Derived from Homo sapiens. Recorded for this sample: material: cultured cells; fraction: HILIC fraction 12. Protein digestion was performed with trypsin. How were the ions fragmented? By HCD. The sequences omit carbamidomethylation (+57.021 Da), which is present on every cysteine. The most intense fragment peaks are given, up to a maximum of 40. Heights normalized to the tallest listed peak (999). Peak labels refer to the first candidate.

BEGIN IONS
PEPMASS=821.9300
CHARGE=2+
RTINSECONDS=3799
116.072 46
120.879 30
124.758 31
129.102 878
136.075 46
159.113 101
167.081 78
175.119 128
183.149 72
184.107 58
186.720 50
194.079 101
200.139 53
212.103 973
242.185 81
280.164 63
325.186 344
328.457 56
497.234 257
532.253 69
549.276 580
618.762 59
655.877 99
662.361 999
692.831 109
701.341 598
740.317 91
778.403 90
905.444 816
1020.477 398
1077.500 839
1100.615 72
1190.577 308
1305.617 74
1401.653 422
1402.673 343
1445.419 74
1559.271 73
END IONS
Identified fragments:
175.119 → y(1)+ +R
549.276 → y(4)+ +PNY
662.361 → y(5)+ +L
905.444 → y(8)+ +GAD
1020.477 → y(9)+ +N[Deamidated]
1077.500 → y(10)+ +G
1190.577 → y(11)+ +L
701.341 → y(13)++ +PN
242.185 → b(2)+ +LK
532.253 → y(4)-NH3+
692.831 → y(13)-NH3++
778.403 → b(8)-NH3+
184.107 → int(PN-CO)
212.103 → int(PN)
325.186 → int(PNL)
497.234 → int(PNLGN[Deamidated])
136.075 → immonium Y
Proposed peptide: LKPNLGN[Deamidated]GADLPNYR
Certainty: 99%
Molecular formula: C72H115N21O23
Error: -1.2 ppm
Explained intensity: 70%
Measured neutral mass: 1641.845 Da